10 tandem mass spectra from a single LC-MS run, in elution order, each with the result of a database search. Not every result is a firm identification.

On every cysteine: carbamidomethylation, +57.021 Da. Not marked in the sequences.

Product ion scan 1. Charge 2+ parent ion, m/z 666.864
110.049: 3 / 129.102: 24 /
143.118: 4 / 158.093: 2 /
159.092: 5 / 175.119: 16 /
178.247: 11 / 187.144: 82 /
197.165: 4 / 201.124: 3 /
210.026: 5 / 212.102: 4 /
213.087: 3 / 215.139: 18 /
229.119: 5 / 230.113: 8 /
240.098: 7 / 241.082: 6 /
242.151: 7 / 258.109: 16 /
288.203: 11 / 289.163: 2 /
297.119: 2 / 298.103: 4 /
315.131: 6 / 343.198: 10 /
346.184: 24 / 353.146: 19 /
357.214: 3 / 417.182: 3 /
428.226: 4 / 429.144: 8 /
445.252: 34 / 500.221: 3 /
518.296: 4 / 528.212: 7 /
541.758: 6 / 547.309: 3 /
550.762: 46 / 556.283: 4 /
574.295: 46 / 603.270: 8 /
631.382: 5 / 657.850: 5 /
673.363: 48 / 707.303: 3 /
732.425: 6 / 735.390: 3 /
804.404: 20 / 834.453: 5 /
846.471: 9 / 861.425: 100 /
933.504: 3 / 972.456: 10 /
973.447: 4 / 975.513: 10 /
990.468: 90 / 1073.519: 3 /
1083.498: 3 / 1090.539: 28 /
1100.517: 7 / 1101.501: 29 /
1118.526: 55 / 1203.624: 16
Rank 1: KLDENTLTEIR as its M+1 isotope
Estimated confidence: high
Alternative assignments: none in contention
Matched peaks:
175.119 y1
288.203 y2
518.296 y4
631.382 y5
732.425 y6
846.471 y7
975.513 y8
1090.539 y9
1203.624 y10
357.214 b3
158.093 y1-NH3
1073.519 y9-NH3
657.850 precursor-NH3++

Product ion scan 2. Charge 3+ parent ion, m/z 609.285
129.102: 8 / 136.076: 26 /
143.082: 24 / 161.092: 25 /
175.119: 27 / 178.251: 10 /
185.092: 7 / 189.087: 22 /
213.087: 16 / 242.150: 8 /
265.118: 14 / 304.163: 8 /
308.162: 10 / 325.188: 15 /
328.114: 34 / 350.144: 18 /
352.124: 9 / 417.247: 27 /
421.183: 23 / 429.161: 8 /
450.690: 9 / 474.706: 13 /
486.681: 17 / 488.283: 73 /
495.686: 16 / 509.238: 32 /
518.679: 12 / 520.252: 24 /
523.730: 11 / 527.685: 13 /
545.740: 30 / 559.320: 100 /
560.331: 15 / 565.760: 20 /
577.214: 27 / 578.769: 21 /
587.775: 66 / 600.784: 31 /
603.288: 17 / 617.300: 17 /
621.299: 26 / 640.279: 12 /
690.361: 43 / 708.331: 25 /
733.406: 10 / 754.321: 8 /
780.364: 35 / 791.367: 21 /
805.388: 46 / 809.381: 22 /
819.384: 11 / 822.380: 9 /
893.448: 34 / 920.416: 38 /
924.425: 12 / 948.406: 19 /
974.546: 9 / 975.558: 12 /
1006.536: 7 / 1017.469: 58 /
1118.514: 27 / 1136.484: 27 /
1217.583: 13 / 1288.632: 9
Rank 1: STPDHAVTPDDMAALER
Estimated confidence: very high
Alternative assignments: none in contention
Matched peaks:
175.119 y1
304.163 y2
417.247 y3
488.283 y4
559.320 y5
690.361 y6
805.388 y7
920.416 y8
1017.469 y9
509.238 y9++
1118.514 y10
1217.583 y11
1288.632 y12
819.384 y15++
189.087 b2
708.331 b7
809.381 b8
1136.484 b11
600.784 y11-NH3++
791.367 b8-H2O
161.092 a2
143.082 internal-AA
185.092 internal-PD-CO
213.087 internal-PD
328.114 internal-PDD
350.144 internal-PDH
421.183 internal-PDHA
429.161 internal-TPDD
520.252 internal-PDHAV
621.299 internal-PDHAVT

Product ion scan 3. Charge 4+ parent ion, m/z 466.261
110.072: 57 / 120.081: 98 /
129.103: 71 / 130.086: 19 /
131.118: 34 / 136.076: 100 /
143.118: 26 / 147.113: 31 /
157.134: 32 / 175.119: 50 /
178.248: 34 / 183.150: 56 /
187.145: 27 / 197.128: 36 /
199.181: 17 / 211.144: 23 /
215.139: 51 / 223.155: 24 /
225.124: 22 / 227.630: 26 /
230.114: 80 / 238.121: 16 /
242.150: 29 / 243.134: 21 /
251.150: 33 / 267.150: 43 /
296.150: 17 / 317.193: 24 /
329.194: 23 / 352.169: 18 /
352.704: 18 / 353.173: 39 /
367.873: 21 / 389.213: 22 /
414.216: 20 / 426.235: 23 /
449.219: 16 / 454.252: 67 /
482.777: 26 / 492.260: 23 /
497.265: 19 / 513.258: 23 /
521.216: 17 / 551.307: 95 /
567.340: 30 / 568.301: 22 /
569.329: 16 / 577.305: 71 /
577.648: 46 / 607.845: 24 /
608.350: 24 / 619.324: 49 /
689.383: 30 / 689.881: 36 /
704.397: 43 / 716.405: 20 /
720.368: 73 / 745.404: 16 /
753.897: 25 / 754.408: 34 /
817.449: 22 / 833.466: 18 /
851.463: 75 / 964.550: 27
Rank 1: LQLEYIHIFHLHAAR as its M+1 isotope
Estimated confidence: very high
Alternative assignments: none in contention
Matched peaks:
175.119 y1
317.193 y3
454.252 y4
227.630 y4++
567.340 y5
704.397 y6
352.704 y6++
851.463 y7
426.235 y7++
964.550 y8
482.777 y8++
551.307 y9++
367.873 y9+++
607.845 y10++
689.383 y11++
753.897 y12++
242.150 b2
225.124 b2-NH3
215.139 internal-LE-CO
223.155 internal-IH-CO
243.134 internal-LE
251.150 internal-IH
414.216 internal-YIH
110.072 Imm-H
120.081 Imm-F
136.076 Imm-Y
608.350 y10++ M+1
689.881 y11++ M+1

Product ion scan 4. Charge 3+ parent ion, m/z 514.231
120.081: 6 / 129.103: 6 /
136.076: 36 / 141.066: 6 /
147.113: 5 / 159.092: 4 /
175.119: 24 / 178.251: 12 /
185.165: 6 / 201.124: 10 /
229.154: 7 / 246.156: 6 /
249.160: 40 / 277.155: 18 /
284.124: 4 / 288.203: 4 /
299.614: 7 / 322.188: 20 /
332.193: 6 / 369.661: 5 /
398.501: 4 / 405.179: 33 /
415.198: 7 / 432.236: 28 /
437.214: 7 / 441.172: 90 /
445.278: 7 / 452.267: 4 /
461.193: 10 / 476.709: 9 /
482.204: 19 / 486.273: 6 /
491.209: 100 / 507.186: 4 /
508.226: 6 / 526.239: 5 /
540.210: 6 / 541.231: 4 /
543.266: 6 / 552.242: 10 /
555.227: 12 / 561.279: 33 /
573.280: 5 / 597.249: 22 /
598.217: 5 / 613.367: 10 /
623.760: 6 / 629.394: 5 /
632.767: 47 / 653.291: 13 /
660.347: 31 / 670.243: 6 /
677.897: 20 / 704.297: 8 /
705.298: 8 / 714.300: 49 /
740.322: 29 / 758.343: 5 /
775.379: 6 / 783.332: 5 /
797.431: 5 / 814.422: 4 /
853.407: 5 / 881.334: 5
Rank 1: LYAPDPADVEWAR and a calcium ion in place of two protons (+37.947 Da), position not fixed by the fragments
Estimated confidence: high
Alternative assignments: none in contention
Matched peaks:
175.119 y1
246.156 y2
432.236 y3
561.279 y4
660.347 y5
775.379 y6
597.249 y10++
398.501 y10+++
632.767 y11++
714.300 y12++
277.155 b2
598.217 b5
881.334 b8
543.266 y4-H2O
758.343 y6-NH3
415.198 y7-NH3++
540.210 y9-NH3++
623.760 y11-H2O++
705.298 y12-H2O++
249.160 a2
508.226 precursor-H2O+++
284.124 internal-PAD
136.076 Imm-Y
159.092 Imm-W

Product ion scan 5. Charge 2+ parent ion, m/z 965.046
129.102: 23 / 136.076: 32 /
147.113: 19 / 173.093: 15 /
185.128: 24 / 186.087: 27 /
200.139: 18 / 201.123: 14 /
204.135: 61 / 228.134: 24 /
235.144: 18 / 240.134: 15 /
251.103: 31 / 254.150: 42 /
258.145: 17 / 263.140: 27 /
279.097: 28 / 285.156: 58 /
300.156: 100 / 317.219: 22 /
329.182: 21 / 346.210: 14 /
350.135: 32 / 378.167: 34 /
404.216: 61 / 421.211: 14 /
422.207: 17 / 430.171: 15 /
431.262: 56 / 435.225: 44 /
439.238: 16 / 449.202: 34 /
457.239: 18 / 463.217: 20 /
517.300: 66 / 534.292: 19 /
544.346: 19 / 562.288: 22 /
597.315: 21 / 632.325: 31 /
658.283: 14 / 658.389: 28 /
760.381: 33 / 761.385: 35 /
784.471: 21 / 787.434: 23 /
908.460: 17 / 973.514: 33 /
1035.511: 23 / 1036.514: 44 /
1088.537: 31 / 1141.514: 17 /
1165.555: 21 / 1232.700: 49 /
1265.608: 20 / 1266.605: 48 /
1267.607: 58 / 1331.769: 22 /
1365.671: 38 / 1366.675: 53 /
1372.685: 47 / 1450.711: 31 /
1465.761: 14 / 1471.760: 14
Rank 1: AAFGLHVTAYLPVGTVGVR as its M+1 isotope
Estimated confidence: low
Alternative assignments: none in contention
Matched peaks:
784.471 y8
1232.700 y12
1331.769 y13
597.315 b6
136.076 Imm-Y

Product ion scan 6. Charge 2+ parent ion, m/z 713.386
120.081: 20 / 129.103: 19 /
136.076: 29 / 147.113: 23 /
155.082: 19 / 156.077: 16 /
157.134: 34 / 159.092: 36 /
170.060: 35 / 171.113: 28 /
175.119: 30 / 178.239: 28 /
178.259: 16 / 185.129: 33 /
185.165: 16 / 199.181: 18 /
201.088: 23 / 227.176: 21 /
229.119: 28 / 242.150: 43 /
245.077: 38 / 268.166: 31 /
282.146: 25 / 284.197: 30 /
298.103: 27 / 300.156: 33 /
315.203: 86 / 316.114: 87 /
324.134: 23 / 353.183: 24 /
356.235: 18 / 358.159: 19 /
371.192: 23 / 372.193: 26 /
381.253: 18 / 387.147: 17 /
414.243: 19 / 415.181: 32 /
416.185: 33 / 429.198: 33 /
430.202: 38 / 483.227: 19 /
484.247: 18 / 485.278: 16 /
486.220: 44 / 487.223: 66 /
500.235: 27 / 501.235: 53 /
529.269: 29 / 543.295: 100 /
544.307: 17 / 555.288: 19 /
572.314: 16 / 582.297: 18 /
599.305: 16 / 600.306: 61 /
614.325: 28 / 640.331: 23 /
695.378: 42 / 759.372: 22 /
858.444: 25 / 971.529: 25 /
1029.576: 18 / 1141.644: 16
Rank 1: WPGLLVTDPMPAK as its M+1 isotope
Estimated confidence: very high
Alternative assignments: none in contention
Matched peaks:
147.113 y1
315.203 y3
543.295 y5
759.372 y7
858.444 y8
971.529 y9
1141.644 y11
129.103 y1-H2O
159.092 Imm-W

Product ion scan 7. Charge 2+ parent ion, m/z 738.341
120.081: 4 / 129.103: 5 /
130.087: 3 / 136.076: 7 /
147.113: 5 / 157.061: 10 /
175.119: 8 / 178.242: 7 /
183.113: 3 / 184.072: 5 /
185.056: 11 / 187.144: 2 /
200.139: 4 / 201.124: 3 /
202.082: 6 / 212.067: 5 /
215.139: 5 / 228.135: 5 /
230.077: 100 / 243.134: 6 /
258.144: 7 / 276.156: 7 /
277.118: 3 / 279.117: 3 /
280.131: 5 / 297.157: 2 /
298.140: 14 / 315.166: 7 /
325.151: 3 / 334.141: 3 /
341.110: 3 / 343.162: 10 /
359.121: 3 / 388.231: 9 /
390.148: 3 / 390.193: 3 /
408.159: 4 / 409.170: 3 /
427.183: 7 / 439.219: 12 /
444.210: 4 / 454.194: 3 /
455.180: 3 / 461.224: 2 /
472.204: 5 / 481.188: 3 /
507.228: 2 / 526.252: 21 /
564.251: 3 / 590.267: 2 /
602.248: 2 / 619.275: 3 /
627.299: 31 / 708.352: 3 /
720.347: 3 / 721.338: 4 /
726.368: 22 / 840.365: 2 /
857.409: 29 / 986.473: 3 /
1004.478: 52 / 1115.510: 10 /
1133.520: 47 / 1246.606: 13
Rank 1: NN(deam)IEFMVTSYEK
Estimated confidence: moderate
Alternative assignments: N(deam)NIEFMVTSYEK, very low
Positional isomers that this scan does not fully resolve.
Matched peaks for the leading candidate:
147.113 y1
276.156 y2
439.219 y3
526.252 y4
627.299 y5
726.368 y6
857.409 y7
1004.478 y8
1133.520 y9
1246.606 y10
230.077 b2
343.162 b3
472.204 b4
619.275 b5
129.103 y1-H2O
130.087 y1-NH3
258.144 y2-H2O
708.352 y6-H2O
986.473 y8-H2O
1115.510 y9-H2O
212.067 b2-H2O
325.151 b3-H2O
454.194 b4-H2O
455.180 b4-NH3
602.248 b5-NH3
202.082 a2
315.166 a3
444.210 a4
183.113 internal-VT-H2O
201.124 internal-VT
215.139 internal-IE-CO
243.134 internal-IE
277.118 internal-EF
279.117 internal-FM
390.148 internal-EFM-H2O
408.159 internal-EFM
507.228 internal-EFMV
120.081 Imm-F
136.076 Imm-Y

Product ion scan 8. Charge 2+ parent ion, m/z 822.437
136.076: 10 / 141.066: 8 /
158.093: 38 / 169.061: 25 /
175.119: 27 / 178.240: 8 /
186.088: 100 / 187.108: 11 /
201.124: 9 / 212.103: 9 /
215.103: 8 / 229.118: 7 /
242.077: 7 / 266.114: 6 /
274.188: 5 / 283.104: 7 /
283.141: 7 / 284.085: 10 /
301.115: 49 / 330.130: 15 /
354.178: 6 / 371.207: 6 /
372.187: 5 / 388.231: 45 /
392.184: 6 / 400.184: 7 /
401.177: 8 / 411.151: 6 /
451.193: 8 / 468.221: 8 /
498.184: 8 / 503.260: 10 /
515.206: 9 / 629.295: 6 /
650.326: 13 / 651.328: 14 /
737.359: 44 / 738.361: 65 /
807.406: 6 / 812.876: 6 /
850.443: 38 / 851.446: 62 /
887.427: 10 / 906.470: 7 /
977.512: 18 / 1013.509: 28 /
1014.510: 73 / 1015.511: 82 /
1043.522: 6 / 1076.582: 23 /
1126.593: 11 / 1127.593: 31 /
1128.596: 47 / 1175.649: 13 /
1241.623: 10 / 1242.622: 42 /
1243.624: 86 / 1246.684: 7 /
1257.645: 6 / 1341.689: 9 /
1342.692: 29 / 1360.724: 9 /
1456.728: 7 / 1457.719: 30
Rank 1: NPANAVVAVTTGLMER as its M+1 isotope
Estimated confidence: very high
Alternative assignments: none in contention
Matched peaks:
175.119 y1
807.406 y7
906.470 y8
977.512 y9
1076.582 y10
1175.649 y11
1246.684 y12
1360.724 y13
212.103 b2
283.141 b3
468.221 b5
158.093 y1-NH3
266.114 b3-NH3
451.193 b5-NH3

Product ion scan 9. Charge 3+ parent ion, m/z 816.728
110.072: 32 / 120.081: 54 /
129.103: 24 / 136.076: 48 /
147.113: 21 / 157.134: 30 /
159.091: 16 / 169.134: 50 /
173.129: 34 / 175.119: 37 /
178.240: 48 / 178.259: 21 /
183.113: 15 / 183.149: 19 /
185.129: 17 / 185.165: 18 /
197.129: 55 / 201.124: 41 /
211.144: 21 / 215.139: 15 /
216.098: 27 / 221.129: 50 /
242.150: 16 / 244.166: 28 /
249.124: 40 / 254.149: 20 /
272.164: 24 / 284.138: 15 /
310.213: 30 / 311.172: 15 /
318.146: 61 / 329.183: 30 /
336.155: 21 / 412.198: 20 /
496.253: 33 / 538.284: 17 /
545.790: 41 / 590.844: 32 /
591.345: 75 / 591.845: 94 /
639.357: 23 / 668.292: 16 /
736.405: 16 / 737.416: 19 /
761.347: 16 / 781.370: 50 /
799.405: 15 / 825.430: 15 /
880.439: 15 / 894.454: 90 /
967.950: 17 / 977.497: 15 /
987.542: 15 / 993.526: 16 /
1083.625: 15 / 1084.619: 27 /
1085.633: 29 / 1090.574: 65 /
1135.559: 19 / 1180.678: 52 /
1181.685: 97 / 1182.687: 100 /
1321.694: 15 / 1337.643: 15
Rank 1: AISLEPWQADMAFYAN(deam)HDLVR
Estimated confidence: high
Alternative assignments: none in contention
Matched peaks:
175.119 y1
639.357 y5
825.430 y7
1135.559 y9
1337.643 y11
967.950 y16++
185.129 b2
272.164 b3
311.172 y5-H2O++
254.149 b3-H2O
157.134 a2
244.166 a3
110.072 Imm-H
120.081 Imm-F
136.076 Imm-Y
159.091 Imm-W

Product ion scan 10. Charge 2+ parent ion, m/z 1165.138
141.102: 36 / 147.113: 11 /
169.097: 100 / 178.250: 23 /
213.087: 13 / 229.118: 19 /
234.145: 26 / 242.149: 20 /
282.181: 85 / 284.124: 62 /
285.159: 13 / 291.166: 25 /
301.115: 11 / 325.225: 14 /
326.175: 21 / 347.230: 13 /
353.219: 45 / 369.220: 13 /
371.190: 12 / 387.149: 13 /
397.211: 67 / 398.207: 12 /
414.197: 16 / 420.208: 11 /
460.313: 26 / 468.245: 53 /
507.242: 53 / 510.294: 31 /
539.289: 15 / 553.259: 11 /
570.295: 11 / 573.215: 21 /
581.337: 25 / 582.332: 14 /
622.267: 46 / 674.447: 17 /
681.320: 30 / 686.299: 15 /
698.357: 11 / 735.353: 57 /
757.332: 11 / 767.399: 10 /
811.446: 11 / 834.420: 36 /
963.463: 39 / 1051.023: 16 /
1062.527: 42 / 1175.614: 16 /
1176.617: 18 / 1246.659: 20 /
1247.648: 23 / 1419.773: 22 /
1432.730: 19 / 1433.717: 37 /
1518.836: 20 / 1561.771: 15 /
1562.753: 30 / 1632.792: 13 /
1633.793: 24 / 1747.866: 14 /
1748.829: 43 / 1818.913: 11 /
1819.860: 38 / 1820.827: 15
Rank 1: LQGDLGNIVTEEN(deam)GTITILISK
Estimated confidence: moderate
Alternative assignments: LQGDLGNIVTEENGTITILISK as its M+1 isotope, very low
A deamidated peptide is hard to tell from a heavier isotope of the unmodified one.
Matched peaks for the leading candidate:
147.113 y1
234.145 y2
347.230 y3
460.313 y4
674.447 y6
1419.773 y13
1518.836 y14
242.149 b2
414.197 b4
698.357 b7
811.446 b8
681.320 b7-NH3

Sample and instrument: Sample source (organism): Moorella thermoacetica ATCC 39073. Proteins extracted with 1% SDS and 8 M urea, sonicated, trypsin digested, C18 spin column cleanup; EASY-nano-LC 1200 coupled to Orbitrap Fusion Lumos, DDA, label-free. Sample conditions: strain: ATCC 39073. Digestion: trypsin. Instrument = Orbitrap Fusion Lumos; fragmentation = HCD.